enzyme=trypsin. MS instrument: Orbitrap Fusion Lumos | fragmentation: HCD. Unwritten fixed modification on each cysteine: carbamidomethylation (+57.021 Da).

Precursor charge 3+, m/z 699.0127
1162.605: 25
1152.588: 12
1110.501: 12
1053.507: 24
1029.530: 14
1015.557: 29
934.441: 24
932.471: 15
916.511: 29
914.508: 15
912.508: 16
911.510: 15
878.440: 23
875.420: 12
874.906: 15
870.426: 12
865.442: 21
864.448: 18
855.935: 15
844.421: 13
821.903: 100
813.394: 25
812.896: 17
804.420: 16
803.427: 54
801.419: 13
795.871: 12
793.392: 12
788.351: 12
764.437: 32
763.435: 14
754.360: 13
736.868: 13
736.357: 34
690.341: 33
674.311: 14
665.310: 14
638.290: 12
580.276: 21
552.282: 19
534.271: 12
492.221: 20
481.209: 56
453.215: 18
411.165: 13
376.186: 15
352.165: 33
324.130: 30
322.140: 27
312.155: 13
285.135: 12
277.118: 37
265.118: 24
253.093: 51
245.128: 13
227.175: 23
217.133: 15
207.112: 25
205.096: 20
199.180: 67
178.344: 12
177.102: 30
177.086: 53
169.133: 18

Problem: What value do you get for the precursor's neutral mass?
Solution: 2094.016 Da, the result of (m/z minus 1.00728) times 3.

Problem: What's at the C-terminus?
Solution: Glycine, i.e. G.

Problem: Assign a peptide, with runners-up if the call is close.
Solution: DHASVQLNIGHLDANGLYTG
Conf.: 0.99

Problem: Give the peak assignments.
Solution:
m/z 821.90: b16^2
m/z 177.09: y2
m/z 253.09: b2
m/z 736.36: b14^2
m/z 324.13: b3
m/z 322.14: y3-H2O
m/z 813.39: b16-NH3^2
m/z 878.44: b17^2
m/z 492.22: b5-H2O
m/z 812.90: b16-H2O^2
m/z 376.19: b7^2
m/z 411.17: b4
m/z 793.39: b15^2
m/z 638.29: b6

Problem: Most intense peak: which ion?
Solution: The annotation at m/z 821.903 is b16^2, which stands for the first 16 residues (DHASVQLNIGHLDANG), charge 2+.

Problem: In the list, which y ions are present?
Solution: y2.

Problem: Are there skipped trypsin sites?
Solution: Zero missed sites.

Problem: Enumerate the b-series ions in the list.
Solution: b2, b3, b4, b6, b7, b14, b15, b16 and b17.